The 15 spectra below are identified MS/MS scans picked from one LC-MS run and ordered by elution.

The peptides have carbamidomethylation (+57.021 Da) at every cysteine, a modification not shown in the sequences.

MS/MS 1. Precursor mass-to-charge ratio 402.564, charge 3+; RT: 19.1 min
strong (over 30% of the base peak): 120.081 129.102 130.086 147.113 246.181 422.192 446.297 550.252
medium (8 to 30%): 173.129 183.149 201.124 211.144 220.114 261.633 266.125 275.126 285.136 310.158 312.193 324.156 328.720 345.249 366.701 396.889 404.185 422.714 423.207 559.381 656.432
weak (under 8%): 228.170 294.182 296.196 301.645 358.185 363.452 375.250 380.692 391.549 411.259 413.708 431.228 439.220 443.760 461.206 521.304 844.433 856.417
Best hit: FHHQPLTVVK, probability 99%
Explained intensity: 84%; Order taken from the database: F1-H2
Annotated peaks: y(1) 147.113 | y(2) 246.181 | y(3) 345.249 | y(3)^2 173.129 | y(4) 446.297 | y(5) 559.381 | y(6) 656.432 | y(6)^2 328.720 | b(2) 285.136 | b(3) 422.192 | b(4) 550.252 | b(5)^2 324.156 | b(6)^2 380.692 | b(7)^2 431.228 | y(1)-H2O 129.102 | y(1)-NH3 130.086 | y(2)-H2O 228.170 | y(9)-NH3^2 521.304 | b(3)-H2O 404.185 | b(7)-NH3^2 422.714 | precursor-NH3^3 396.889 | int. PL-CO 183.149 | int. TV 201.124 | int. PL 211.144 | int. HQ 266.125 | int. HH 275.126 | int. PLT-H2O 294.182 | int. PLT 312.193 | int. PLTV 411.259 | imm(F) 120.081

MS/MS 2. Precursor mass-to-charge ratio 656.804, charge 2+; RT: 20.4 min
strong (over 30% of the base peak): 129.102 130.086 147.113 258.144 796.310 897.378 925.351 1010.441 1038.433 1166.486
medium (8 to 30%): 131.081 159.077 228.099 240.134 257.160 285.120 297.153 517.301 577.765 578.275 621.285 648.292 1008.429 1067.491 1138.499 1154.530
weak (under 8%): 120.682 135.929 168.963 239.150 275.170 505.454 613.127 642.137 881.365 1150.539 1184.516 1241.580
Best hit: ASSGLNEDEIQK + a sodium ion in place of a proton (+21.982 Da) (site open), probability 90%
Annotated peaks: y(1) 147.113 | y(2) 275.170 | y(4) 517.301 | y(7) 897.378 | y(9) 1067.491 | y(10) 1154.530 | y(10)^2 577.765 | y(11) 1241.580 | y(11)^2 621.285 | b(2) 159.077 | b(8) 796.310 | b(9) 925.351 | b(10) 1038.433 | b(11) 1166.486 | y(1)-H2O 129.102 | y(1)-NH3 130.086 | y(2)-H2O 257.160 | y(2)-NH3 258.144 | b(3)-H2O 228.099 | b(4)-H2O 285.120 | a(2) 131.081 | a(10) 1010.441 | a(11) 1138.499 | precursor-NH3^2 648.292

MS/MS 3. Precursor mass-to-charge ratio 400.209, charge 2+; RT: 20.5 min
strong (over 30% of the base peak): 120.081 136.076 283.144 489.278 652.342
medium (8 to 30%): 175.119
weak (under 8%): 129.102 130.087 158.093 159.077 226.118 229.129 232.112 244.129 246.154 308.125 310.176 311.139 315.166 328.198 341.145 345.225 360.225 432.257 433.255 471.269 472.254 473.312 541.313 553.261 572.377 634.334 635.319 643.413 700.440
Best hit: FYGSVAR, probability 99%
Explained intensity: 95%; Order taken from the database: none
Annotated peaks: y(1) 175.119 | y(2) 246.154 | y(3) 345.225 | y(4) 432.257 | y(5) 489.278 | y(6) 652.342 | b(2) 311.139 | y(1)-NH3 158.093 | y(2)-NH3 229.129 | y(3)-NH3 328.198 | y(5)-H2O 471.269 | y(5)-NH3 472.254 | y(6)-H2O 634.334 | y(6)-NH3 635.319 | a(2) 283.144 | int. GSV-H2O 226.118 | int. GSV 244.129 | int. YGS 308.125 | int. GSVA 315.166 | imm(F) 120.081 | imm(Y) 136.076

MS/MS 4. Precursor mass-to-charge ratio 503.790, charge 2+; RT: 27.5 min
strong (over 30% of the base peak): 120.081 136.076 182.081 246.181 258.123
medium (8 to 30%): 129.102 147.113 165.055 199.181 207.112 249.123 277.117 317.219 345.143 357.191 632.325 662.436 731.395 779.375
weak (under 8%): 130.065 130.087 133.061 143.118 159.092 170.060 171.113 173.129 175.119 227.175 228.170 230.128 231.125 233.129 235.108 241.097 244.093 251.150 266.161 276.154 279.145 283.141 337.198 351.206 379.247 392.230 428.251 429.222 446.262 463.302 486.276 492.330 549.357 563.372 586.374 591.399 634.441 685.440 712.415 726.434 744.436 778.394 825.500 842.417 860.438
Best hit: KHLLVAYY, probability 99%
Explained intensity: 29%; Order taken from the database: K1-H2
Annotated peaks: y(1) 182.081 | y(2) 345.143 | b(2) 266.161 | b(3) 379.247 | b(4) 492.330 | b(5) 591.399 | b(6) 662.436 | b(7) 825.500 | a(6) 634.441 | int. HLLV 463.302 | imm(Y) 136.076

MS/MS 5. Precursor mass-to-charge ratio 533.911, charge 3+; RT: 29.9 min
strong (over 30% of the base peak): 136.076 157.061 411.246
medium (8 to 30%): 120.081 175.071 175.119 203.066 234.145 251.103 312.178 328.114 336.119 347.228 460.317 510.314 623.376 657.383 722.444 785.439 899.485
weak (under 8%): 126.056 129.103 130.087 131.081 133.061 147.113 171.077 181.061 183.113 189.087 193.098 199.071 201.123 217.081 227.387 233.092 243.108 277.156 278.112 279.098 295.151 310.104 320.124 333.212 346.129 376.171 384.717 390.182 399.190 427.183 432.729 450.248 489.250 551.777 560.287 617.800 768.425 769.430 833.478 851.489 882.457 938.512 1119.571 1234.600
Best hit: SDYDGYNQFVVHR, probability 99%
Explained intensity: 59%; Order taken from the database: S1-D2, G5-Y6
Annotated peaks: y(1) 175.119 | y(2) 312.178 | y(3) 411.246 | y(4) 510.314 | y(5) 657.383 | y(6) 785.439 | y(7) 899.485 | y(7)^2 450.248 | y(9) 1119.571 | y(9)^2 560.287 | y(10) 1234.600 | y(10)^2 617.800 | b(2) 203.066 | y(2)-NH3 295.151 | y(7)-NH3 882.457 | y(9)-NH3^2 551.777 | a(2) 175.071 | int. NQ 243.108 | int. DY-CO 251.103 | int. YN 278.112 | int. DY 279.098 | int. YDG 336.119 | imm(F) 120.081 | imm(Y) 136.076

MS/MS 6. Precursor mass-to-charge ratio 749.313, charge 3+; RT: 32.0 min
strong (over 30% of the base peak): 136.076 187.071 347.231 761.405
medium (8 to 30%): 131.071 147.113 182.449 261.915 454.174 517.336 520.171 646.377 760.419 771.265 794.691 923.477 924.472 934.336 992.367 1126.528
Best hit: MDGHTDNYGEDSYN(deam)EGLSLK, probability 85%; something unlisted, probability 15%
Explained intensity: 70%; Order taken from the database: M1-N7, G9-E10, D11-S12, G16-L17, S18-L19
Annotated peaks: y(1) 147.113 | y(3) 347.231 | y(5) 517.336 | y(6) 646.377 | y(7) 761.405 | y(8) 924.472 | y(10) 1126.528 | b(7) 771.265 | b(8) 934.336 | int. GE 187.071 | imm(Y) 136.076

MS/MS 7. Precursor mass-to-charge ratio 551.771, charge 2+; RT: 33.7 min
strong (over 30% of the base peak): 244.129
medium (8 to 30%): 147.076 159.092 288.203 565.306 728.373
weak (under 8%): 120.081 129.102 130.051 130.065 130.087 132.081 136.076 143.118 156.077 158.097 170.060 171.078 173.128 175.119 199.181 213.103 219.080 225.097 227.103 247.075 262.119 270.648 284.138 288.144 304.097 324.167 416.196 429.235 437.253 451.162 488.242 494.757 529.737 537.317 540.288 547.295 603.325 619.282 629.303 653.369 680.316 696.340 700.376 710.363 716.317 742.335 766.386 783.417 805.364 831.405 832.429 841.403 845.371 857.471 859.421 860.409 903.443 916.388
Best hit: HSVLGAYMPQ, probability 99%
Explained intensity: 57%; Order taken from the database: H1-S2, G5-A6
Annotated peaks: y(1) 147.076 | y(2) 244.129 | b(2) 225.097 | b(3) 324.167 | b(4) 437.253 | b(6) 565.306 | b(7) 728.373 | b(8) 859.421 | y(1)-NH3 130.051 | y(2)-NH3 227.103 | b(6)-H2O 547.295 | b(7)-H2O 710.363 | b(8)-H2O 841.403 | a(6) 537.317 | a(7) 700.376 | imm(Y) 136.076

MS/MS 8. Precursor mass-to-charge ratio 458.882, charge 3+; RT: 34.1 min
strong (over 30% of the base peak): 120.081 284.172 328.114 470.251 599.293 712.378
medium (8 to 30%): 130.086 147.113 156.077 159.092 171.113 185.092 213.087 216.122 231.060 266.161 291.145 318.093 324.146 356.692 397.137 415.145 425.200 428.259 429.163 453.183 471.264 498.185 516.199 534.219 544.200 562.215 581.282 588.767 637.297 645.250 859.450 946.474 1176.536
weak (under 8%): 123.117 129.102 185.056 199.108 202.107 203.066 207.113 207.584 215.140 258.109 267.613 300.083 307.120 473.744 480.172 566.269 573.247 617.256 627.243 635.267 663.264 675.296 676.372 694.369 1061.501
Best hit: TPDDSFLEWHK, probability 99%
Explained intensity: 82%; Order taken from the database: none
Annotated peaks: y(1) 147.113 | y(2) 284.172 | y(3) 470.251 | y(4) 599.293 | y(5) 712.378 | y(5)^2 356.692 | y(6) 859.450 | y(7) 946.474 | y(7)^2 473.744 | y(8) 1061.501 | y(9) 1176.536 | y(9)^2 588.767 | y(10)^2 637.297 | y(10)^3 425.200 | b(2) 199.108 | b(4) 429.163 | b(5) 516.199 | b(6) 663.264 | y(1)-H2O 129.102 | y(1)-NH3 130.086 | y(2)-H2O 266.161 | y(4)-H2O 581.282 | y(4)-H2O^2 291.145 | y(5)-H2O 694.369 | b(5)-H2O 498.185 | b(6)-H2O 645.250 | a(2) 171.113 | a(6) 635.267 | int. DS-H2O 185.056 | int. PD-CO 185.092 | int. DS 203.066 | int. PD 213.087 | int. DD 231.060 | int. DDS-H2O 300.083 | int. DDS 318.093 | int. WH 324.146 | int. PDD 328.114 | int. PDDS 415.145 | int. PDDSF 562.215 | int. LEWH 566.269 | int. PDDSFL 675.296 | imm(F) 120.081 | imm(W) 159.092

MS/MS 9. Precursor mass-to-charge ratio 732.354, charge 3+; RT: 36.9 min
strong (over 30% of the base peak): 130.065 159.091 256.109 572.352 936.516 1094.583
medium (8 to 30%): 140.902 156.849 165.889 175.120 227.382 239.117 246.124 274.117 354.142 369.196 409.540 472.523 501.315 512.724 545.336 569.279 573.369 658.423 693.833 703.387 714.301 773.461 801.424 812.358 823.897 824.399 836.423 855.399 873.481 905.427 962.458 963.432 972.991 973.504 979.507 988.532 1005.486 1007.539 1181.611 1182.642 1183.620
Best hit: WSLVGEHNM(ox)HN(deam)GLMAIAAAR, probability 85%; something unlisted, probability 15%
Explained intensity: 42%; Order taken from the database: W1-S2, L3-V4, G5-H7, N8-H10, G12-L13, I16-A19
Annotated peaks: y(1) 175.120 | y(5) 501.315 | y(6) 572.352 | y(7) 703.387 | y(9) 873.481 | y(10) 988.532 | y(13)^2 693.833 | y(16)^2 855.399 | b(2) 274.117 | b(14)^2 812.358 | b(2)-H2O 256.109 | b(3)-H2O 369.196 | b(8)-H2O 905.427 | a(2) 246.124 | imm(W) 159.091

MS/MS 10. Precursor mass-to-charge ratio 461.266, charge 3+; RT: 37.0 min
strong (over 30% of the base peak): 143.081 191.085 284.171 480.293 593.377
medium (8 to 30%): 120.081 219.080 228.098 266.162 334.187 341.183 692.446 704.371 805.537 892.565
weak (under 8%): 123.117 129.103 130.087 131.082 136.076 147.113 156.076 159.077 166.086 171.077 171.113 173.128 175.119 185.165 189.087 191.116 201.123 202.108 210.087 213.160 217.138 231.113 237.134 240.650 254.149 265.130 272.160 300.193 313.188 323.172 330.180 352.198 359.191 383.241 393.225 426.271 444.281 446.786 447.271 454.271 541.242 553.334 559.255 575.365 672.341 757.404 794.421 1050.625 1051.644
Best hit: SMLGTSLVLPVHK, probability 99%
Explained intensity: 63%; Order taken from the database: S1-M2, G4-T5
Annotated peaks: y(1) 147.113 | y(2) 284.171 | y(3) 383.241 | y(4) 480.293 | y(4)^2 240.650 | y(5) 593.377 | y(6) 692.446 | y(7) 805.537 | y(8) 892.565 | y(8)^2 446.786 | y(10) 1050.625 | b(2) 219.080 | y(1)-H2O 129.103 | y(1)-NH3 130.087 | y(2)-H2O 266.162 | b(6)-H2O 559.255 | b(7)-H2O 672.341 | a(2) 191.085 | int. GT-CO 131.082 | int. GT 159.077 | int. TS-H2O 171.077 | int. LG 171.113 | int. SL-CO 173.128 | int. LV-CO 185.165 | int. TS 189.087 | int. SL 201.123 | int. LV 213.160 | int. VH 237.134 | int. LGT-H2O 254.149 | int. LGT 272.160 | int. SLV 300.193 | int. PVH 334.187 | int. LGTS 359.191 | int. LPVH 447.271

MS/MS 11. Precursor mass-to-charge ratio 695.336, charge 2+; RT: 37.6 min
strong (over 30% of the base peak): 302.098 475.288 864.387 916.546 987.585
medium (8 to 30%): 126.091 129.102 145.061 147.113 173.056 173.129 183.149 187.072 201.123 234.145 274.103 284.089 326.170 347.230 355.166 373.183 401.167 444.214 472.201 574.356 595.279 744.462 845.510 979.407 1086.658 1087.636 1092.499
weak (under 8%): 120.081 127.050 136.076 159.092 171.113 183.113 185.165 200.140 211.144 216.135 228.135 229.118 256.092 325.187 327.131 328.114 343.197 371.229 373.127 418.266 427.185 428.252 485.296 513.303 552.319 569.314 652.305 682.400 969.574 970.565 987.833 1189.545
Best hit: SIPLDPDQDFSR, probability 90%
Explained intensity: 17%; Order taken from the database: S1-I2, P6-D7, Q8-R12
Annotated peaks: y(5) 652.305 | y(7) 864.387 | y(8) 979.407 | y(9) 1092.499 | y(10) 1189.545 | y(10)^2 595.279 | b(2) 201.123 | b(2)-H2O 183.113 | a(2) 173.129 | imm(F) 120.081

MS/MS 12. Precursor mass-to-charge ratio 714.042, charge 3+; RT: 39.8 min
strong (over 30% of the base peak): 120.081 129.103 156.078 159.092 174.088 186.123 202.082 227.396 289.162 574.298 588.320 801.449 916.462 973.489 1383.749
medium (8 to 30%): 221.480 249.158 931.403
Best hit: NSGAELGKPVTIGN(deam)NVWIGGR, probability 85%; something unlisted, probability 15%
Explained intensity: 68%; Order taken from the database: N1-S2, G3-K8, P9-I12, N15-V16, W17-I18, G19-R21
Annotated peaks: y(3) 289.162 | y(5) 588.320 | y(7) 801.449 | y(8) 916.462 | y(9) 973.489 | y(13) 1383.749 | b(2) 202.082 | a(2) 174.088 | int. GK 186.123 | imm(W) 159.092

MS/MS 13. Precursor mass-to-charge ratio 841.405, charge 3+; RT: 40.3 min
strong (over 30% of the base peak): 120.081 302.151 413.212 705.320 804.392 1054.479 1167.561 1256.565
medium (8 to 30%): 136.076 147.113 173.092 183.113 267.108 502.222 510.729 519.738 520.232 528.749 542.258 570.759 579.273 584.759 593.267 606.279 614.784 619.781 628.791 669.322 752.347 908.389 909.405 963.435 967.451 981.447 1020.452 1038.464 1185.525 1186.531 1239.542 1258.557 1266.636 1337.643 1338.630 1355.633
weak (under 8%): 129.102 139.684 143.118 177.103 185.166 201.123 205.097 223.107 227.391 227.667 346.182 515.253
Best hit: EATQQHGTQGFAVLSYVYEHEK, probability 99%
Explained intensity: 79%; Order taken from the database: E1-G7, T8-Q9, H20-E21
Annotated peaks: y(1) 147.113 | y(3) 413.212 | y(4) 542.258 | y(5) 705.320 | y(6) 804.392 | y(7) 967.451 | y(8) 1054.479 | y(9) 1167.561 | y(10) 1266.636 | b(7) 752.347 | b(9) 981.447 | b(10) 1038.464 | b(10)^2 519.738 | b(11) 1185.525 | b(11)^2 593.267 | b(12) 1256.565 | b(12)^2 628.791 | b(13) 1355.633 | y(1)-H2O 129.102 | b(9)-H2O 963.435 | b(10)-H2O 1020.452 | b(10)-H2O^2 510.729 | b(11)-NH3^2 584.759 | b(12)-NH3 1239.542 | b(12)-H2O^2 619.781 | b(13)-H2O 1337.643 | b(13)-NH3 1338.630 | b(13)-H2O^2 669.322 | a(2) 173.092 | int. GF-CO 177.103 | int. LS-H2O 183.113 | int. LS 201.123 | int. GF 205.097 | int. EH 267.108 | imm(F) 120.081 | imm(Y) 136.076 | b(11) isotope 1186.531

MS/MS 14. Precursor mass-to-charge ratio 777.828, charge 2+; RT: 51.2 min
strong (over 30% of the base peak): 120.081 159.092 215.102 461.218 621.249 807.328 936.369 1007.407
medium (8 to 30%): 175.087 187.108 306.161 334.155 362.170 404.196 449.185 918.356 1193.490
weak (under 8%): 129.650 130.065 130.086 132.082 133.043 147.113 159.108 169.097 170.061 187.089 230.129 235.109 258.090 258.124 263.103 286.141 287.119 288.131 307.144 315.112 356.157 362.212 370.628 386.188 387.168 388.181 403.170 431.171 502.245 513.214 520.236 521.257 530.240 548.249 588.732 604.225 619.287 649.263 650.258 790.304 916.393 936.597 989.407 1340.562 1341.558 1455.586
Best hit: VDFWAEWCGPCK, probability 99%
Explained intensity: 89%; Order taken from the database: none
Annotated peaks: y(1) 147.113 | y(2) 307.144 | y(3) 404.196 | y(4) 461.218 | y(5) 621.249 | y(6) 807.328 | y(7) 936.369 | y(8) 1007.407 | y(9) 1193.490 | y(10) 1340.562 | y(11) 1455.586 | b(2) 215.102 | b(3) 362.170 | b(4) 548.249 | b(5) 619.287 | y(1)-NH3 130.086 | y(3)-H2O 386.188 | y(3)-NH3 387.168 | y(5)-NH3 604.225 | y(6)-NH3 790.304 | y(7)-H2O 918.356 | y(9)-NH3^2 588.732 | b(4)-H2O 530.240 | b(7)-H2O 916.393 | a(2) 187.108 | int. WA-CO 230.129 | int. DF-CO 235.109 | int. PC 258.090 | int. WA 258.124 | int. DF 263.103 | int. FW-CO 306.161 | int. CGP 315.112 | int. FW 334.155 | int. DFW 449.185 | imm(F) 120.081 | imm(C(cam)) 133.043 | imm(W) 159.092 | y(10) isotope 1341.558

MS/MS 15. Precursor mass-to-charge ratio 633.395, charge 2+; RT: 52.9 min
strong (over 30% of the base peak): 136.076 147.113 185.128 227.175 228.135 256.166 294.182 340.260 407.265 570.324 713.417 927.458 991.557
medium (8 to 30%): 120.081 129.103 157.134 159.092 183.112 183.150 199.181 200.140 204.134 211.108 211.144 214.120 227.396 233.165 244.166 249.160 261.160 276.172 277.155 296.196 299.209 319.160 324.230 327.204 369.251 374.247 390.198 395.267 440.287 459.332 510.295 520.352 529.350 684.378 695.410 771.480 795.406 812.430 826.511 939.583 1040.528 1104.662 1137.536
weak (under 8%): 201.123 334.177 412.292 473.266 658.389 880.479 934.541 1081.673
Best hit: LAAALLPLLAN(deam)GK, probability 98%
Explained intensity: 27%; Order taken from the database: L1-A2, P7-L9
Annotated peaks: y(1) 147.113 | y(2) 204.134 | y(3) 319.160 | y(4) 390.198 | y(7) 713.417 | y(8) 826.511 | y(9) 939.583 | y(11) 1081.673 | b(2) 185.128 | b(3) 256.166 | b(4) 327.204 | b(5) 440.287 | y(1)-H2O 129.103 | a(2) 157.134 | a(4) 299.209 | a(5) 412.292 | int. AAA 214.120 | int. LLP 324.230 | int. AALL 369.251 | int. ALLP 395.267 | int. PLLAN(deam) 510.295

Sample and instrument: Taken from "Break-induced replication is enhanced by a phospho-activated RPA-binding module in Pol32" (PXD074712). Organisms in this study: Escherichia coli and Saccharomyces cerevisiae. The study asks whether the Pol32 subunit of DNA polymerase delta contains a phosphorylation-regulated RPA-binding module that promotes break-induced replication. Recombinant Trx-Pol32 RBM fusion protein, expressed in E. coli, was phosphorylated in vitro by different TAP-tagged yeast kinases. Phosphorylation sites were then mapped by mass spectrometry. The sample: material: recombinant Trx-Pol32 RBM (aa 248-264) fusion protein expressed in E. coli; treatment: in vitro kinase reaction with TAP-tagged Cka2. The protease used was trypsin. Fragmentation: HCD; instrument: Orbitrap Exploris 480.